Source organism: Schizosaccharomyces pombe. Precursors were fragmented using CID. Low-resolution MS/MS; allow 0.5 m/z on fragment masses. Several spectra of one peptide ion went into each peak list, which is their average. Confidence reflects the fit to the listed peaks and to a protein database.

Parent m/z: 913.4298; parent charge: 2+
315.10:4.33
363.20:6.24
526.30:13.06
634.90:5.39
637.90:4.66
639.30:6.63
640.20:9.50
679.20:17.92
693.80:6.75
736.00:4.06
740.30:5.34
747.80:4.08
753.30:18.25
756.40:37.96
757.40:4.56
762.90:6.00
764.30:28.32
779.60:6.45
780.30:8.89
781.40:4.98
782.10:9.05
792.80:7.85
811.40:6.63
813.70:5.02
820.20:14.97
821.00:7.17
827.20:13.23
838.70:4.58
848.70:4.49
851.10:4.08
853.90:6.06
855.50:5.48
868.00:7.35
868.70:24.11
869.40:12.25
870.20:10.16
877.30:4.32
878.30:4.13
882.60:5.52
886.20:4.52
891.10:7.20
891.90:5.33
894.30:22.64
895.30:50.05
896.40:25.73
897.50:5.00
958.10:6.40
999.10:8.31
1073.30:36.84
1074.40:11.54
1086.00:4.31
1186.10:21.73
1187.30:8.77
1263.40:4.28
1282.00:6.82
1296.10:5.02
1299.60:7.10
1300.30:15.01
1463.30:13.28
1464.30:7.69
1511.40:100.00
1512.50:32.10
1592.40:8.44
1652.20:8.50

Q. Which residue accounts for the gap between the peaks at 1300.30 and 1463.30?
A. The peaks are 163.00 apart, matching tyrosine (Y) with residue mass 163.06.

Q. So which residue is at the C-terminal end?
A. Residue: lysine (K).

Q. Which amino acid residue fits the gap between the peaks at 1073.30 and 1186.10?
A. Here the gap is 112.80, a match for leucine or isoleucine (L/I) with its residue mass of 113.08.

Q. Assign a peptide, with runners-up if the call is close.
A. {"DAQPDLLDMSTLYESK": 0.99}

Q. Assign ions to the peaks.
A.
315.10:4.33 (b3)
363.20:6.24 (y3)
526.30:13.06 (y4)
634.90:5.39 (?)
637.90:4.66 (?)
639.30:6.63 (y5)
640.20:9.50 (b6)
679.20:17.92 (?)
693.80:6.75 (?)
736.00:4.06 (b7-NH3)
740.30:5.34 (y6)
747.80:4.08 (?)
753.30:18.25 (b7)
756.40:37.96 (y13++)
757.40:4.56 (?)
762.90:6.00 (?)
764.30:28.32 (?)
779.60:6.45 (?)
780.30:8.89 (?)
781.40:4.98 (?)
782.10:9.05 (?)
792.80:7.85 (?)
811.40:6.63 (?)
813.70:5.02 (?)
820.20:14.97 (y14++)
821.00:7.17 (?)
827.20:13.23 (y7)
838.70:4.58 (?)
848.70:4.49 (?)
851.10:4.08 (b8-NH3)
853.90:6.06 (?)
855.50:5.48 (?)
868.00:7.35 (?)
868.70:24.11 (?)
869.40:12.25 (?)
870.20:10.16 (?)
877.30:4.32 (?)
878.30:4.13 (?)
882.60:5.52 (?)
886.20:4.52 (?)
891.10:7.20 (?)
891.90:5.33 (?)
894.30:22.64 (?)
895.30:50.05 (?)
896.40:25.73 (?)
897.50:5.00 (?)
958.10:6.40 (y8)
999.10:8.31 (b9)
1073.30:36.84 (y9)
1074.40:11.54 (y9 iso1)
1086.00:4.31 (?)
1186.10:21.73 (y10)
1187.30:8.77 (?)
1263.40:4.28 (?)
1282.00:6.82 (?)
1296.10:5.02 (?)
1299.60:7.10 (y11)
1300.30:15.01 (b12)
1463.30:13.28 (b13)
1464.30:7.69 (b13 iso1)
1511.40:100.00 (y13)
1512.50:32.10 (y13 iso1)
1592.40:8.44 (b14)
1652.20:8.50 (?)

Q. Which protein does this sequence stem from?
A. Coronin-like protein crn1 (crn1, O13923), residues 384 to 399.

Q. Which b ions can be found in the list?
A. b3, b6, b7, b9, b12, b13 and b14.

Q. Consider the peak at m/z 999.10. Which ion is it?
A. Ion: b9. m/z: 999.10. Corresponds to the first 9 residues (DAQPDLLDM), charge 1+.